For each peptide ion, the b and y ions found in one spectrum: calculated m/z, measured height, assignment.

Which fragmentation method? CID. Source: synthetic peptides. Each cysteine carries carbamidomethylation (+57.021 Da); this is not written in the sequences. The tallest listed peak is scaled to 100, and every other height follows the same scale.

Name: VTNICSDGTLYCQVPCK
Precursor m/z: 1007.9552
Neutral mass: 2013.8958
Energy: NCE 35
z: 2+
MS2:
(1868.798,2.0)(b(16))  (1700.744,4.0)(y(14))  (1611.714,96.0)(b(14))  (1587.660,33.0)(y(13))  (1512.646,9.0)(b(13))  (1427.629,28.0)(y(12))  (1384.587,4.0)(b(12))  (1340.597,14.0)(y(11))  (1225.570,37.0)(y(10))  (1224.557,16.0)(b(11))
(1168.549,8.0)(y(9))  (1067.501,25.0)(y(8))  (1061.493,13.0)(b(10))  (958.421,2.0)(y(16) 2+)  (954.417,57.0)(y(7))  (948.409,7.0)(b(9))  (907.897,7.0)(y(15) 2+)  (850.876,5.0)(y(14) 2+)  (847.361,2.0)(b(8))  (794.334,5.0)(y(13) 2+)
(791.354,51.0)(y(6))  (790.340,11.0)(b(7))  (675.313,2.0)(b(6))  (631.323,6.0)(y(5))  (588.281,6.0)(b(5))  (503.265,12.0)(y(4))  (428.250,6.0)(b(4))  (404.196,100.0)(y(3))  (315.166,2.0)(b(3))  (307.143,3.0)(y(2))
//

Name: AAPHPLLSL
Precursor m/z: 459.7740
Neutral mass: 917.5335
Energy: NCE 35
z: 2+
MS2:
(787.446,73.0)(b(8))  (776.466,48.0)(y(7))  (700.414,79.0)(b(7))  (587.330,10.0)(b(6))  (542.355,21.0)(y(5))  (445.302,1.0)(y(4))  (424.255,2.0)(y(8) 2+)  (394.227,54.0)(b(8) 2+)  (388.737,100.0)(y(7) 2+)  (377.193,15.0)(b(4))
(350.711,2.0)(b(7) 2+)  (332.218,6.0)(y(3))  (219.134,50.0)(y(2))  (143.081,7.0)(b(2))  (132.102,6.0)(y(1))
//

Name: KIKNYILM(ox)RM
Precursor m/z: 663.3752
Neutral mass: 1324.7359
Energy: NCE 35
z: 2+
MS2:
(1197.648,23.1)(y(9))  (1084.564,46.1)(y(8))  (1020.591,15.4)(b(8))  (956.469,84.6)(y(7))  (873.556,15.4)(b(7))  (842.426,46.1)(y(6))  (760.472,15.4)(b(6))  (679.363,30.8)(y(5))  (647.388,23.1)(b(5))  (599.328,100.0)(y(9) 2+)
(588.850,92.3)(b(9) 2+)  (566.279,53.9)(y(4))  (542.786,76.9)(y(8) 2+)  (510.799,23.1)(b(8) 2+)  (453.195,15.4)(y(3))  (370.281,23.1)(b(3))  (306.159,7.7)(y(2))  (242.186,15.4)(b(2))
//